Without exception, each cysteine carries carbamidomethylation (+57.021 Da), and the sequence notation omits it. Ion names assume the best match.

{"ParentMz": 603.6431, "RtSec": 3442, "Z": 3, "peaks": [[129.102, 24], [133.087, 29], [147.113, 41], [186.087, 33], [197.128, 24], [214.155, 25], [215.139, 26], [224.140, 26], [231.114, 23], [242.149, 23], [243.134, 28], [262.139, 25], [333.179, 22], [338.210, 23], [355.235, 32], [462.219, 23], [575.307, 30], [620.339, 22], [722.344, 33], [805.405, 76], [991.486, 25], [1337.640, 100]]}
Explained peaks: y1 = 147.11 | y2 = 262.14 | y3 = 333.18 | y4 = 462.22 | y5 = 575.31 | y6 = 722.34 | b2 = 242.15 | b3 = 355.24 | y1-H2O = 129.10 | y7-CH4SO = 805.41 | b2-H2O = 224.14 | b3-NH3 = 338.21 | a2 = 214.16 | int GQ = 186.09 | int LE-CO = 215.14 | int LE = 243.13
Peptide call: QLLEATVGQFM[+15.9949]IEADK, 0.99
Mods: oxidation on M11
Monoisotopic mass: 1807.9026 Da
Precursor mass error: +2.7 ppm
Backbone bonds with an ion: 8 of 15
Neutral mass: 1807.907 Da

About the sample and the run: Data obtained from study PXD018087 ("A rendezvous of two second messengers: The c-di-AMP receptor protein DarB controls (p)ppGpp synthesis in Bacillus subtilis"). organism=Bacillus subtilis subsp. subtilis str. 168. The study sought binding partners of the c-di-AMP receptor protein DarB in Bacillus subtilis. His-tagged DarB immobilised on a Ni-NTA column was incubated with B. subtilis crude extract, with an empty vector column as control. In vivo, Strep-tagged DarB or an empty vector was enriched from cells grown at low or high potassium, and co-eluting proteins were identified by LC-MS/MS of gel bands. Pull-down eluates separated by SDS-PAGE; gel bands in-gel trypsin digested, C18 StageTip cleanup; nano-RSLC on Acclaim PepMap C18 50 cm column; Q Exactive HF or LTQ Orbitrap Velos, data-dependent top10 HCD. Conditions of this sample: strain: 168; material: affinity pull-down eluate; extract: SDS-PAGE gel band, in-gel trypsin digest. The peptides result from digestion with trypsin. Fragmented using HCD.